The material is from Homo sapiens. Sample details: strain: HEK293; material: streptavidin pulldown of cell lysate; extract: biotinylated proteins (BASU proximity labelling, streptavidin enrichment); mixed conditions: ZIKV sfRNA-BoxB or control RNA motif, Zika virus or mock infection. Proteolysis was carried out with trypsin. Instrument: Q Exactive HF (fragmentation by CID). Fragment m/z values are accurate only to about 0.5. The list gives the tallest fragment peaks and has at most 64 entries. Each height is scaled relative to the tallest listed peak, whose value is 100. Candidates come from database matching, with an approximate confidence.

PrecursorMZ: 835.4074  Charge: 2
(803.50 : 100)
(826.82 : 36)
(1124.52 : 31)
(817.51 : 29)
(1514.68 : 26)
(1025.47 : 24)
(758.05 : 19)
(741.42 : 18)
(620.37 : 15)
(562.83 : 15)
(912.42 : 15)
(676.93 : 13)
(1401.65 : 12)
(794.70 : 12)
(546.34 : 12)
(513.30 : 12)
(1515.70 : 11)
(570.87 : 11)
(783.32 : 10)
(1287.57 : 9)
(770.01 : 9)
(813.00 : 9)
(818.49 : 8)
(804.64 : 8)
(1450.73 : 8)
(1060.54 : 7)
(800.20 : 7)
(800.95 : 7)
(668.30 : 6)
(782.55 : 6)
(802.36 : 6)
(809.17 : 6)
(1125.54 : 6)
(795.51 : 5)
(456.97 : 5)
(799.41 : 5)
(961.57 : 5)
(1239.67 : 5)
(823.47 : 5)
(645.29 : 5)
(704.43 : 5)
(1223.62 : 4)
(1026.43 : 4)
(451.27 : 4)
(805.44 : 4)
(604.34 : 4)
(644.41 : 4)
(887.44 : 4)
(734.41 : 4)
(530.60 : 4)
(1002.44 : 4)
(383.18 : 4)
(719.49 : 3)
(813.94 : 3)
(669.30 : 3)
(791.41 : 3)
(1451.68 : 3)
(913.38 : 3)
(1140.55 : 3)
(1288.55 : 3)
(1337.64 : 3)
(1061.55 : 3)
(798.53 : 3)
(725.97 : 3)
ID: [TMTpro]-M[Oxidation]TDDELVYNIH
Probability correct: 99%
Modifications: a TMTpro tag on the N-terminus and oxidation on M1
Mass error: +0.8 ppm
Intensity explained: 38%
Bond coverage: 8 of 10
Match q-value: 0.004
Source protein: Large ribosomal subunit protein uL1 (RPL10A, P62906)
Cleavage: one end was not made by the enzyme
Marked peaks: 826.82 = p-H2O^2+, 1124.52 = b7, 1514.68 = b10, 1025.47 = b6, 741.42 = y6-NH3, 912.42 = b5, 1401.65 = b9, 546.34 = y4, 1515.70 = b10 isotope, 783.32 = b4, 1287.57 = b8, 668.30 = b3, 1125.54 = b7 isotope, 645.29 = y5, 1026.43 = b6 isotope, 887.44 = y7, 1002.44 = y8, 383.18 = y3, 669.30 = b3 isotope, 913.38 = b5 isotope, 1288.55 = b8 isotope